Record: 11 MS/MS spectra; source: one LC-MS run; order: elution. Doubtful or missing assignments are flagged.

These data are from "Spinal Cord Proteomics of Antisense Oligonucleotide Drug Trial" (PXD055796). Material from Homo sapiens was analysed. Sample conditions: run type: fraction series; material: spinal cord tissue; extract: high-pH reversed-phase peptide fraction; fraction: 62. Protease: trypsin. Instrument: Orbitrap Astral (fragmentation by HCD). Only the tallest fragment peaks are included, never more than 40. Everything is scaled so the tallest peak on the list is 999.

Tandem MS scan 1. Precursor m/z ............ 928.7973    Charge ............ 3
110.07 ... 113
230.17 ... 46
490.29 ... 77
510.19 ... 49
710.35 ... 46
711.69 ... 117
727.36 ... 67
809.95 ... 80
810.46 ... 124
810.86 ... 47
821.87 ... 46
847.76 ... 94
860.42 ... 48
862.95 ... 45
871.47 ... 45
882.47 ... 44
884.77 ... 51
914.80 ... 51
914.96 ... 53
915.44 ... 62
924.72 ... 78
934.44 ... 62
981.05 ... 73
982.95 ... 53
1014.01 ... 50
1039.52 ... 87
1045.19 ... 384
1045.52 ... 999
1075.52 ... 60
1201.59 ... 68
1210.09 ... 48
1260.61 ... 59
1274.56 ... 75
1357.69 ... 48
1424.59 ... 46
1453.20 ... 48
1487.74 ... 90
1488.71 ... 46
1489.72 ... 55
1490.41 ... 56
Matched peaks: y8+ = 727.36 | y14++ = 862.95 | y15-H2O++ = 882.47 | imm H = 110.07
Proposed peptide: [+304.2071]-MHEGDEGPGHHHK[+304.2071]PGLGEGTP
Conf.: 60%

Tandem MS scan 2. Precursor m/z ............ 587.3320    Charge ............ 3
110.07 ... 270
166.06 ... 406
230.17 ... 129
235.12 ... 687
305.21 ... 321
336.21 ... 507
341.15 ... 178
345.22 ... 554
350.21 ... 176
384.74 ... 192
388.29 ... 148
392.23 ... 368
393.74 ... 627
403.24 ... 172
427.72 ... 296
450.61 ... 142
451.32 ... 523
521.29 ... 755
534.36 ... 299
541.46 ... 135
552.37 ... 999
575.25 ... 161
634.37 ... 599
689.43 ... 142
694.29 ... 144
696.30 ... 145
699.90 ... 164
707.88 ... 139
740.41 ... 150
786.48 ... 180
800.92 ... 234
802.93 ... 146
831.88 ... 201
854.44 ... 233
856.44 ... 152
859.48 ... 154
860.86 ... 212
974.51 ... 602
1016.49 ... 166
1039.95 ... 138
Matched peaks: y1+ +K[+304.2071] = 451.32 | y2+ +T = 552.37 | y3+ +H = 689.43 | y3++ = 345.22 | y4+ +P = 786.48 | y4++ = 393.74 | b2+ +[+304.2071]-SE = 521.29 | b3+ +L = 634.37 | b5+ +PQ = 859.48 | b6+ +D = 974.51 | y2-H2O+ = 534.36 | y3-H2O++ = 336.21 | y4-H2O++ = 384.74 | internal-PH = 235.12 | internal-PQD = 341.15 | internal-PQDPH = 575.25 | imm H = 110.07 | intact tag = 305.21
Proposed peptide: [+304.2071]-SELPQDPHTK[+304.2071]
Conf.: 99%
Share of listed intensity explained: 65%

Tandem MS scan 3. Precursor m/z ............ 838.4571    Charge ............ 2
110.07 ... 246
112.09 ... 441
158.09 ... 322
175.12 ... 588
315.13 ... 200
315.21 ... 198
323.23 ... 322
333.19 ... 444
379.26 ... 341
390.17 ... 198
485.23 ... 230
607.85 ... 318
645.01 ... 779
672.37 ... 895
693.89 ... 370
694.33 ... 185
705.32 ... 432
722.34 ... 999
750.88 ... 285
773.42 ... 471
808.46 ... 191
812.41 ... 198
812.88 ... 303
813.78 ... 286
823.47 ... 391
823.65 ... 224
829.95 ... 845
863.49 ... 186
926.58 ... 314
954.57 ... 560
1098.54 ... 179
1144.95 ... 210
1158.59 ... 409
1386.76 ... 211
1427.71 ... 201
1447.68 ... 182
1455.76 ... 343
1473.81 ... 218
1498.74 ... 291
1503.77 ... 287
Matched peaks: y1+ +R = 175.12 | y3+ +AS = 333.19 | y6+ +PYE = 722.34 | b6+ = 954.57 | b8++ +PY = 607.85 | b9++ +E = 672.37 | y1-NH3+ = 158.09 | y6-NH3+ = 705.32 | a6+ = 926.58 | precursor-NH3++ = 829.95 | imm R-NH3 = 112.09
Proposed peptide: [+304.2071]-GRPLPEPYEASR
Conf.: 90%
Share of listed intensity explained: 43%

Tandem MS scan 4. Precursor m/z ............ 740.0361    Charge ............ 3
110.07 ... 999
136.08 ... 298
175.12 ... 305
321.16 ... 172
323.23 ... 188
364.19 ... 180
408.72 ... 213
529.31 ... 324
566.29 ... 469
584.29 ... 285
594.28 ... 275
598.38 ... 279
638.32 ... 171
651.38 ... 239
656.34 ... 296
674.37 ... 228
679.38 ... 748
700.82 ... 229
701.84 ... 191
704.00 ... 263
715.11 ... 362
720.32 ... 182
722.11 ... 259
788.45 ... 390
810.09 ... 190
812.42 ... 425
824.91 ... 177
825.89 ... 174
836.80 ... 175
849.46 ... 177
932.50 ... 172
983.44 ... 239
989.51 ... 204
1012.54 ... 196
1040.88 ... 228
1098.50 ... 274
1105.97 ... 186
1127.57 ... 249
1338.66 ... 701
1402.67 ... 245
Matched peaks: y1+ +R = 175.12 | y5+ = 529.31 | y9+ = 989.51 | y13+ = 1402.67 | y13++ = 701.84 | b2+ +[+304.2071]-C[+57.0215]T = 566.29 | b3+ +L = 679.38 | b4++ +H = 408.72 | y8-CH4SO+ = 812.42 | y10-CH4SO+ = 1012.54 | y11-CH4SO+ = 1127.57 | y13-CH4SO+ = 1338.66 | a3+ = 651.38 | imm H = 110.07
Proposed peptide: [+304.2071]-C[+57.0215]TLHPNDSLAM[+15.9949]EGPLSR
Conf.: 90%
Share of listed intensity explained: 48%

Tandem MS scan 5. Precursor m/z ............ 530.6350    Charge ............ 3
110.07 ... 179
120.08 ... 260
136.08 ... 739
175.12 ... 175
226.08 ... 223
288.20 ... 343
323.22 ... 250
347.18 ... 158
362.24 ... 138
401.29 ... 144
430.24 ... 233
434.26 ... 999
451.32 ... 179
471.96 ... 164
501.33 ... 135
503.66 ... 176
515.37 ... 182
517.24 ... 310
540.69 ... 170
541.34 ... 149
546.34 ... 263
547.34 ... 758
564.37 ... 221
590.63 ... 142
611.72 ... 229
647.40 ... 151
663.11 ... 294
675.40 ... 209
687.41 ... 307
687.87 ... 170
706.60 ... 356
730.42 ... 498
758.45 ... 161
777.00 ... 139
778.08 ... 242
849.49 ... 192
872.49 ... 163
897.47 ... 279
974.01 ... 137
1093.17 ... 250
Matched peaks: y1+ +R = 175.12 | y2+ +L = 288.20 | y3+ +L = 401.29 | b1+ +[+304.2071]-E = 434.26 | b2+ +L = 547.34 | b3+ +Q = 675.40 | a3+ = 647.40
Proposed peptide: [+304.2071]-ELQRENDLLR
Conf.: 99%
Share of listed intensity explained: 27%

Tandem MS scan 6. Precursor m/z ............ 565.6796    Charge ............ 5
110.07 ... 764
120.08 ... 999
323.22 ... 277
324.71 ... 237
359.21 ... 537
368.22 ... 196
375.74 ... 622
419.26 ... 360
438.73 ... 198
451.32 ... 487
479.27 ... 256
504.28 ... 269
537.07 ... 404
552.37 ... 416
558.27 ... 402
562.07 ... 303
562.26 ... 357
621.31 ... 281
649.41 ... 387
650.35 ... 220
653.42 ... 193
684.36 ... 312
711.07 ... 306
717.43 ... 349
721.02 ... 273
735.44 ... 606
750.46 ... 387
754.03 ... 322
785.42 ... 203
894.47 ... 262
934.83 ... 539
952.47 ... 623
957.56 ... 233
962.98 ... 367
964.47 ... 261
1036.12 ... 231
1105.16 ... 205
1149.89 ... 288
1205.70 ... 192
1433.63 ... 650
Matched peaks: y1+ +K[+304.2071] = 451.32 | y2+ +T = 552.37 | y3+ +P = 649.41 | b1+ +[+304.2071]-N = 419.26 | b6+ = 894.47 | precursor-H2O^5 = 562.07 | imm F = 120.08
Proposed peptide: [+304.2071]-NSPGSFIC[+57.0215]EC[+57.0215]SSESTLDPTK[+304.2071]
Conf.: 90%
Share of listed intensity explained: 22%

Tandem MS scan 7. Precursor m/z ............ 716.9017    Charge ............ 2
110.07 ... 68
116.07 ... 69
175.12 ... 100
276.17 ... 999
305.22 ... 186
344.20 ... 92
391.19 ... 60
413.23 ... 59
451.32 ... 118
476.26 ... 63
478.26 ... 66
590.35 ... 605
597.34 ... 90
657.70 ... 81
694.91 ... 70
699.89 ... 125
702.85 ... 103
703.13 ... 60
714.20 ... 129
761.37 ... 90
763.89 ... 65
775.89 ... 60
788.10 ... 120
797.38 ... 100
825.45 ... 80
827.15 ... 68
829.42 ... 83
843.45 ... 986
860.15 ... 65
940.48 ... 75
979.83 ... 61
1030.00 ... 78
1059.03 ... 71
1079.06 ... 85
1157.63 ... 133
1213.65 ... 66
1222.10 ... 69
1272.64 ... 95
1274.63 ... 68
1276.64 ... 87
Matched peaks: y1+ +R = 175.12 | y2+ +T = 276.17 | y3+ +D = 391.19 | y7+ = 843.45 | b3+ +[+304.2071]-IGD = 590.35 | b8+ = 1157.63 | y7-H2O+ = 825.45 | y7-H2O++ = 413.23 | y8-H2O+ = 940.48
Proposed peptide: [+304.2071]-IGDPLLEDTR
Conf.: 90%
Share of listed intensity explained: 54%

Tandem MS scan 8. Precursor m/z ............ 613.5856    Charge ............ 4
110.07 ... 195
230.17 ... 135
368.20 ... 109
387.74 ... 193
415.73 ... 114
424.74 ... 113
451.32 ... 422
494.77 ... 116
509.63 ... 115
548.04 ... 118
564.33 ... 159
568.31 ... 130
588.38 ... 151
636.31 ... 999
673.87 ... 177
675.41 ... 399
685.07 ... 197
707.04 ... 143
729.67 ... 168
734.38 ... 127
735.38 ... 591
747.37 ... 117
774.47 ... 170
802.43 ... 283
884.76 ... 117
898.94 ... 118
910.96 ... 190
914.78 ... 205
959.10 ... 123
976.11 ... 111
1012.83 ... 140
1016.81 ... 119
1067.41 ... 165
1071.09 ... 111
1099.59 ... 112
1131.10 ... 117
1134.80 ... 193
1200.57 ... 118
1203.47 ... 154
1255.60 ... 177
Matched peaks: y1+ +K[+304.2071] = 451.32 | y2+ +H = 588.38 | y3+ +S = 675.41 | y4+ +V = 774.47 | y4++ = 387.74 | y10++ = 673.87 | y13++ +SAV = 802.43 | b3+ +[+304.2071]-DSE = 636.31 | b4+ +V = 735.38 | imm H = 110.07
Proposed peptide: [+304.2071]-DSEVLSAVADDSLAVSHK[+304.2071]
Conf.: 90%
Share of listed intensity explained: 46%

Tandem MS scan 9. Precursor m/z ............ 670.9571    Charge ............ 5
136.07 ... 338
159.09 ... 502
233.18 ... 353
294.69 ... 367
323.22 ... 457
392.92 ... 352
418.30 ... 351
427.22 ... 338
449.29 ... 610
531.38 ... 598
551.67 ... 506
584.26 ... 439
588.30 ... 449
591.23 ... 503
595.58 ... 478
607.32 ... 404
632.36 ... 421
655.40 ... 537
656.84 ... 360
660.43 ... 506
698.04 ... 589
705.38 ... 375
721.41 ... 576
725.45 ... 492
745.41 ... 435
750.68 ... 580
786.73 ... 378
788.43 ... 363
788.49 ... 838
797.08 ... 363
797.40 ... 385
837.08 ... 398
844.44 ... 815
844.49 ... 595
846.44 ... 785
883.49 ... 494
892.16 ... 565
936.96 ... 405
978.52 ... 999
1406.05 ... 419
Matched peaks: y2++ +HK[+304.2071] = 294.69 | b1+ +[+304.2071]-L = 418.30 | b2+ +L = 531.38 | b3+ +E = 660.43 | b4+ +Q = 788.49 | b9++ = 883.49 | imm W = 159.09
Proposed peptide: [+304.2071]-LLEQWEK[+304.2071]DDDIEEGDLPEHK[+304.2071]
Conf.: 90%
Share of listed intensity explained: 19%

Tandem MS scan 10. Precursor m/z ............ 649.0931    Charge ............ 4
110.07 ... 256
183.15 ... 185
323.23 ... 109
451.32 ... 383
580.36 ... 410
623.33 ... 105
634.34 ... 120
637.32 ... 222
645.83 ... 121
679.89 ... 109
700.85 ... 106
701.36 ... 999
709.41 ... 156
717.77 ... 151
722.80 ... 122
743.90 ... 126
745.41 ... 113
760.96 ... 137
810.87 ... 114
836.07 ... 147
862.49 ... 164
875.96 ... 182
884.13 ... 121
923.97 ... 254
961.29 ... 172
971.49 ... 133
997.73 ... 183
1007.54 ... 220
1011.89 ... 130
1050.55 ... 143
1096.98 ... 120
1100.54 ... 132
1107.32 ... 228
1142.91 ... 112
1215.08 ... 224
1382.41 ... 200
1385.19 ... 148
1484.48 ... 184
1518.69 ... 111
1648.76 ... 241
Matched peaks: y1+ +K[+304.2071] = 451.32 | y2+ +E = 580.36 | y3+ +E = 709.41 | b6+ = 1007.54 | b8++ +HE = 637.32 | b9++ +Q = 701.36 | y13-H2O++ = 971.49 | b4-H2O+ = 745.41 | imm H = 110.07
Proposed peptide: [+304.2071]-ELSEIMHEQIC[+57.0215]PLEEK[+304.2071]
Conf.: 90%
Share of listed intensity explained: 38%

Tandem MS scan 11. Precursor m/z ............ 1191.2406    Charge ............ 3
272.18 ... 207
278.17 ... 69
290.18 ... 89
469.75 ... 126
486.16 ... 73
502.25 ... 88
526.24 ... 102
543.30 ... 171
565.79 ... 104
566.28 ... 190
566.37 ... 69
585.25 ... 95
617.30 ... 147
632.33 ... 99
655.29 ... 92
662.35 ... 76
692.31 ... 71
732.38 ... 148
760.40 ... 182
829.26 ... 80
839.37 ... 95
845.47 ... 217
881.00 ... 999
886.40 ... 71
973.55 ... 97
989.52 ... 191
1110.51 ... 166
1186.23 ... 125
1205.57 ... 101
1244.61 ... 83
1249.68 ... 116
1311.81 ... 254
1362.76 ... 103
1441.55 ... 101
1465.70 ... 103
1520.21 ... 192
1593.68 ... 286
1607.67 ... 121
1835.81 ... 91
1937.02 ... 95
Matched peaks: y2+ +PR = 272.18 | y6+ = 632.33 | y8+ +GA = 760.40 | y12+ = 1205.57 | y16+ = 1593.68 | y18+ +LE = 1835.81 | b5+ = 732.38 | b6+ +I = 845.47 | b8+ +GS = 989.52 | b10+ +IF = 1249.68 | b11+ +L = 1362.76
Proposed peptide: [+304.2071]-DAPSGIGSIFLSASELEDGSEEMGQGAVSSSPR
Conf.: 90%
Share of listed intensity explained: 30%